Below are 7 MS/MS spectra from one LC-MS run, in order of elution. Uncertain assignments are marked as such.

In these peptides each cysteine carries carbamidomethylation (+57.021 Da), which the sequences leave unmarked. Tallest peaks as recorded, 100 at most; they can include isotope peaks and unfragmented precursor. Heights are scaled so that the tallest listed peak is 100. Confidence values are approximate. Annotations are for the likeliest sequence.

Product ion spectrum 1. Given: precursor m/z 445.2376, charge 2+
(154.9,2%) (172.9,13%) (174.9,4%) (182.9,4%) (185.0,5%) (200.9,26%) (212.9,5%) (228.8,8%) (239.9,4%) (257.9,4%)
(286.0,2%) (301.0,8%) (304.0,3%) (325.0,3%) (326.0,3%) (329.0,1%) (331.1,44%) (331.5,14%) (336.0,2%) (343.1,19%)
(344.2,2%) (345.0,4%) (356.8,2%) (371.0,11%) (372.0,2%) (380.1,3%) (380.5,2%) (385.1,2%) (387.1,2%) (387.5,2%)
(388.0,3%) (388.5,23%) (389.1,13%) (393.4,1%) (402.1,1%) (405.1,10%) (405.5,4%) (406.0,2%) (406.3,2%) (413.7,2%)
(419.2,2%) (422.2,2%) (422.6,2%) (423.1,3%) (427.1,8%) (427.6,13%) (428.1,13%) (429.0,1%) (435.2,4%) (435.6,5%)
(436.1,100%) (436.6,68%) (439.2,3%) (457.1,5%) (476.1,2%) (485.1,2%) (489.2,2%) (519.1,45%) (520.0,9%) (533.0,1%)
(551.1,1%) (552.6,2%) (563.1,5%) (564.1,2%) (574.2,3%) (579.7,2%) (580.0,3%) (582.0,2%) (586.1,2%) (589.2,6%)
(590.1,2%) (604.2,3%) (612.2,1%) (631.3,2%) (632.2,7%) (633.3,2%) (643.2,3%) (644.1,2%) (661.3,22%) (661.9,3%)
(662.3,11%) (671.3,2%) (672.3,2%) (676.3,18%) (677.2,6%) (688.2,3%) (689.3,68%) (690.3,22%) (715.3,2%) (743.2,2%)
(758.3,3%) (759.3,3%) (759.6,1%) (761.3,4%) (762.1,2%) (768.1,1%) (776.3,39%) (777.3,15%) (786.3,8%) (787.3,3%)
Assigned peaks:
174.9 y1+
304.0 y2+
405.1 y3+
519.1 y4+
632.2 y5+
689.3 y6+
776.3 y7+
388.5 y7++
200.9 b2+
257.9 b3+
371.0 b4+
388.0 y3-NH3+
671.3 y6-H2O+
758.3 y7-H2O+
182.9 b2-H2O+
239.9 b3-H2O+
172.9 a2+
343.1 a4+
436.1 p-H2O++
372.0 b4+ iso1
520.0 y4+ iso1
633.3 y5+ iso1
690.3 y6+ iso1
777.3 y7+ iso1
Top hit: LSGINTER
Estimated confidence: 0.80

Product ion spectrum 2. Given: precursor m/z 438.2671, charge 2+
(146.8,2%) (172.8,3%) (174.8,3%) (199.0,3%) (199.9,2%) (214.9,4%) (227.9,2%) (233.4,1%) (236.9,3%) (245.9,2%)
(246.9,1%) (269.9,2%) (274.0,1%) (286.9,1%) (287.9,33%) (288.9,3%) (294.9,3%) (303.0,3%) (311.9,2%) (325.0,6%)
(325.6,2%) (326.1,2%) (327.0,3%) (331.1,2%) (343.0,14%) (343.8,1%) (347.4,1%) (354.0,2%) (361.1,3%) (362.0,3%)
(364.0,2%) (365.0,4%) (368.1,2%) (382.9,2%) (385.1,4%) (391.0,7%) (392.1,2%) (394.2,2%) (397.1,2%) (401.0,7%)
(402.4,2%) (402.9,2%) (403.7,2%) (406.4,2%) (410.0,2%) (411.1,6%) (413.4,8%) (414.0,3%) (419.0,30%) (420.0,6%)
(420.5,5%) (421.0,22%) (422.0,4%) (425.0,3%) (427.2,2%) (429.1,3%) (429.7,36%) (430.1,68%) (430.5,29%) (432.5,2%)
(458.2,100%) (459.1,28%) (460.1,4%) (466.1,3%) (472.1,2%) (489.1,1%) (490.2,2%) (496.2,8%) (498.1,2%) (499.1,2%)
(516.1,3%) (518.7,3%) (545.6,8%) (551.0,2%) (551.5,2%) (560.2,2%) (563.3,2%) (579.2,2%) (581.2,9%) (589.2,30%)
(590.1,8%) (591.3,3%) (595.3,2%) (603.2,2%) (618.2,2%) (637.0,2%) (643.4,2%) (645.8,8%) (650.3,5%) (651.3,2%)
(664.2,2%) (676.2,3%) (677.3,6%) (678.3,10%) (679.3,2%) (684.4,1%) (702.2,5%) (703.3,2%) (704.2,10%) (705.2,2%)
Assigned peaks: no assignments
Top hit: none found

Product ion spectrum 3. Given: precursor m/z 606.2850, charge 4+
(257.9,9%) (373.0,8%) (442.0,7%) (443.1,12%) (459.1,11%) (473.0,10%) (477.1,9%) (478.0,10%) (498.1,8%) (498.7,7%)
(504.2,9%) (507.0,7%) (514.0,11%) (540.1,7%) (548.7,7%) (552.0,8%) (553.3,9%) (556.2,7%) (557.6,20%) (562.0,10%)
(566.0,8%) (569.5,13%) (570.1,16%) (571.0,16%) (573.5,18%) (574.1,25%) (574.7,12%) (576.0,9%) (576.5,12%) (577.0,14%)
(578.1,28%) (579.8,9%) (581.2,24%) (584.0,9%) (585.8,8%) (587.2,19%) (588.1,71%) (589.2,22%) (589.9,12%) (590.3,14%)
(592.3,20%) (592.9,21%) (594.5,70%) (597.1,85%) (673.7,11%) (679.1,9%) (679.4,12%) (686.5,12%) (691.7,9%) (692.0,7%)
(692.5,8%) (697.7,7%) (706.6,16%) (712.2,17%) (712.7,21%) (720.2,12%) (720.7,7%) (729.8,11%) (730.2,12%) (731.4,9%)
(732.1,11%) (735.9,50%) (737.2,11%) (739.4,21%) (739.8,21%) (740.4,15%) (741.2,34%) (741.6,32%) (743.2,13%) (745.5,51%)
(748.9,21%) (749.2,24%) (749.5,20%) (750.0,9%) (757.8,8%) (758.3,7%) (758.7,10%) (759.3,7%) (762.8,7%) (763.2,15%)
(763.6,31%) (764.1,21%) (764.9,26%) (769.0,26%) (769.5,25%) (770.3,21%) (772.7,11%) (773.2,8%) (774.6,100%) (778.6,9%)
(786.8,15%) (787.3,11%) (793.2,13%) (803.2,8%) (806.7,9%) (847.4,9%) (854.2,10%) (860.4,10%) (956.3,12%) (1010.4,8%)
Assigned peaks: no assignments
Top hit: unidentified

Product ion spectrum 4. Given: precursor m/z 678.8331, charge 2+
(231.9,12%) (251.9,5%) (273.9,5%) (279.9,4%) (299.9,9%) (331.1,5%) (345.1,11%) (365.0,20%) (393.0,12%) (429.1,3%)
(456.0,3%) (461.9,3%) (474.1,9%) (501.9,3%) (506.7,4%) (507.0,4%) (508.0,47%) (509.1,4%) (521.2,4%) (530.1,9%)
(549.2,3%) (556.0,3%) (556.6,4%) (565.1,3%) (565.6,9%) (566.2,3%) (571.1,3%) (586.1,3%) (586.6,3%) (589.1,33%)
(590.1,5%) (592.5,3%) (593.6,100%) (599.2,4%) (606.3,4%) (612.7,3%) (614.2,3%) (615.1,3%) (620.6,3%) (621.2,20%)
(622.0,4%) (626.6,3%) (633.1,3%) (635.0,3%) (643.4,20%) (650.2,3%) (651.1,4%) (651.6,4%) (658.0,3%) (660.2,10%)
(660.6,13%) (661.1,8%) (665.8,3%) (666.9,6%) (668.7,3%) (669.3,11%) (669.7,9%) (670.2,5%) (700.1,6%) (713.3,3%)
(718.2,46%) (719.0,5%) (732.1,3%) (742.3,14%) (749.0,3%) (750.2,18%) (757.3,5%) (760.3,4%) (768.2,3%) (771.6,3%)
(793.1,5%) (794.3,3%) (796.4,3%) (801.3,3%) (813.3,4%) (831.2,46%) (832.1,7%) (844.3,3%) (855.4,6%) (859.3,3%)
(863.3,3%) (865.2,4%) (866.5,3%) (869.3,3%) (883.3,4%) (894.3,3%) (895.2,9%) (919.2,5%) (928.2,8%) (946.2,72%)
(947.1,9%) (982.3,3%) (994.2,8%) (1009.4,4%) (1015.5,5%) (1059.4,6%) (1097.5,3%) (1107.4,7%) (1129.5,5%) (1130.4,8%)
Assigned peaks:
231.9 y2+
345.1 y3+
474.1 y4+
589.1 y5+
718.2 y6+
831.2 y7+
946.2 y8+
1059.4 y9+
530.1 y9++
1130.4 y10+
565.6 y10++
768.2 b7+
883.3 b8+
571.1 y5-H2O+
700.1 y6-H2O+
813.3 y7-H2O+
928.2 y8-H2O+
279.9 b3-H2O+
393.0 b4-H2O+
508.0 b5-H2O+
621.2 b6-H2O+
750.2 b7-H2O+
865.2 b8-H2O+
994.2 b9-H2O+
1107.4 b10-H2O+
669.7 p-H2O++
509.1 b5-H2O+ iso1
590.1 y5+ iso1
622.0 b6-H2O+ iso1
719.0 y6+ iso1
832.1 y7+ iso1
947.1 y8+ iso1
Top hit: EPALDLEDELGR
Estimated confidence: 0.65
Also possible: EPAIDLEDELGR 0.30
Mass alone cannot separate the I and L versions.

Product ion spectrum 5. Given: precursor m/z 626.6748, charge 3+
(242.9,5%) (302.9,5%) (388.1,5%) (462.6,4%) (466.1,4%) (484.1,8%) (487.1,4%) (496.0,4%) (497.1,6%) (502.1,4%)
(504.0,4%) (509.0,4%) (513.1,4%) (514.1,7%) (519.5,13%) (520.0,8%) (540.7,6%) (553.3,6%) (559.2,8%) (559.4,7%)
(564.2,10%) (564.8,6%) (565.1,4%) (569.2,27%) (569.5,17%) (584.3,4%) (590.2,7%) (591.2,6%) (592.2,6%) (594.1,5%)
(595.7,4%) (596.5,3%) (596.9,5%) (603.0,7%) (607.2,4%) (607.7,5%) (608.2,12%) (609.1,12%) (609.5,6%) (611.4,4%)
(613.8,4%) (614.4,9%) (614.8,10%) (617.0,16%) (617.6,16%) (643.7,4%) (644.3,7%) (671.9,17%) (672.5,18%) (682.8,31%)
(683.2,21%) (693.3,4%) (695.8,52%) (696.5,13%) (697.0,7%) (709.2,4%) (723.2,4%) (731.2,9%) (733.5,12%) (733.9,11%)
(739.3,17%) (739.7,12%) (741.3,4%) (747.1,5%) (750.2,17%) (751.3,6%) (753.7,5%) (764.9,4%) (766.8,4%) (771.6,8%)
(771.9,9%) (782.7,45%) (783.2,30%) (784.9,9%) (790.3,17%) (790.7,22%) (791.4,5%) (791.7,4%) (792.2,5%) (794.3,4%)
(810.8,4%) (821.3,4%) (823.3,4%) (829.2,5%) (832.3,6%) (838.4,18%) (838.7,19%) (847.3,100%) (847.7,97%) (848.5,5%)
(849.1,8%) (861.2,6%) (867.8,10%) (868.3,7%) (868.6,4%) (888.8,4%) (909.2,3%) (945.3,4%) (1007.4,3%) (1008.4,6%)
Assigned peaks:
520.0 y9++
569.2 y10++
739.3 y13++
782.7 y14++
847.3 y15++
617.0 y11-H2O++
682.8 y12++ or b13-H2O++
Top hit: ALESLNLVNGEIEAHIR
Estimated confidence: 0.75

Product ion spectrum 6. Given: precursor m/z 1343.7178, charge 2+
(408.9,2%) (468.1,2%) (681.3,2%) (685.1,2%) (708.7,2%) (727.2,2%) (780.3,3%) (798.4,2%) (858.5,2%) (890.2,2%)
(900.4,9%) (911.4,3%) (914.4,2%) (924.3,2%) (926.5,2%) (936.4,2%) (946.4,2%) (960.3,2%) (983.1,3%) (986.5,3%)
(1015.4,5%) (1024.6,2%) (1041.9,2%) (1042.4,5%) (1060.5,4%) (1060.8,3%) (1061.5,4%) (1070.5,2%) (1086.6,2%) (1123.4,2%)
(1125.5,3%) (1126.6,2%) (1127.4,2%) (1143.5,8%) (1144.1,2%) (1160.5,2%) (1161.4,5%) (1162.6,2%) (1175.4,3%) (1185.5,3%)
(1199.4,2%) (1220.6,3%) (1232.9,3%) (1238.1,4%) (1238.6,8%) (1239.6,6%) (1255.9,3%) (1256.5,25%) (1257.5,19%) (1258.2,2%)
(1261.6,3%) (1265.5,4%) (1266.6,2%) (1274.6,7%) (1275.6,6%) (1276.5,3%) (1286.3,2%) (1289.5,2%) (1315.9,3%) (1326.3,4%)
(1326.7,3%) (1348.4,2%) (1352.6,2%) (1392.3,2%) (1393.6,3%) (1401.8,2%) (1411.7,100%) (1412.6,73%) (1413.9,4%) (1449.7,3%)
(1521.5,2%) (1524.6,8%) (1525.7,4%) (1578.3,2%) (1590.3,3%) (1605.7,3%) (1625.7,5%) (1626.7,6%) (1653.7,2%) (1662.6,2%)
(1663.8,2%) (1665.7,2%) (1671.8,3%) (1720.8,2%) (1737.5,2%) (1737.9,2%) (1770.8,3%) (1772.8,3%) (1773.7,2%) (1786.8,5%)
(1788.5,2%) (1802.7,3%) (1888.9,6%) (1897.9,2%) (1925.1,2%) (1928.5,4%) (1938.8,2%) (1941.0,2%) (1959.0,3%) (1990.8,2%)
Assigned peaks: no assignments
Top hit: none found

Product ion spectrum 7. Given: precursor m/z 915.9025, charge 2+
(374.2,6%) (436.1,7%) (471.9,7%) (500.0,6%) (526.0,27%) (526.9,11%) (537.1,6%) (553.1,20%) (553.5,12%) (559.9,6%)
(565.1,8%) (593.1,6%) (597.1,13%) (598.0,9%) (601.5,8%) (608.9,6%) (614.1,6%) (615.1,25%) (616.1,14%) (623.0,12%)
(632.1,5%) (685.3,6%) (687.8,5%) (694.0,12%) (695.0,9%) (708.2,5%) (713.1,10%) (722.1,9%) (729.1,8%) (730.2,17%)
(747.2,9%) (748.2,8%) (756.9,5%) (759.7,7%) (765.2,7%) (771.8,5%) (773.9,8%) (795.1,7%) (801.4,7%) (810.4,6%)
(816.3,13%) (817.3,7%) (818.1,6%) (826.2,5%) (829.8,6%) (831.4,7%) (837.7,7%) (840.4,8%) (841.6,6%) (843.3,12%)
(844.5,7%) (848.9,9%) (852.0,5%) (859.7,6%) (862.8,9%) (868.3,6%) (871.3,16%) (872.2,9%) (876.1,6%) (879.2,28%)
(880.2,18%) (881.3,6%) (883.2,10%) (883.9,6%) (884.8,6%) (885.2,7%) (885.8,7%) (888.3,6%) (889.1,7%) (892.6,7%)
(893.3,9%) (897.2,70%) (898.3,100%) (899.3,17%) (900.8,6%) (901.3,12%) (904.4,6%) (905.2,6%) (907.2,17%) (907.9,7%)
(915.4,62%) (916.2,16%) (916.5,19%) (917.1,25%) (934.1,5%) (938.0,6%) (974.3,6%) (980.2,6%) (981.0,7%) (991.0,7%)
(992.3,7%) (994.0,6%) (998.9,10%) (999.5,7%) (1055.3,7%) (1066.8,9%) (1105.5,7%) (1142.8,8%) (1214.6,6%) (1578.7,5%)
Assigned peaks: no assignments
Top hit: no confident match

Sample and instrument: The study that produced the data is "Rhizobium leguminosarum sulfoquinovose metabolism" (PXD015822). Sample: Rhizobium cf. leguminosarum. Experimental condition: material: whole cell lysate; treatment: sulfoquinovose. Proteolytic enzyme: trypsin. The mass spectrometer used was LTQ Orbitrap Elite, with CID as the fragmentation method. Fragments were measured at unit resolution, so match them within 0.5 m/z.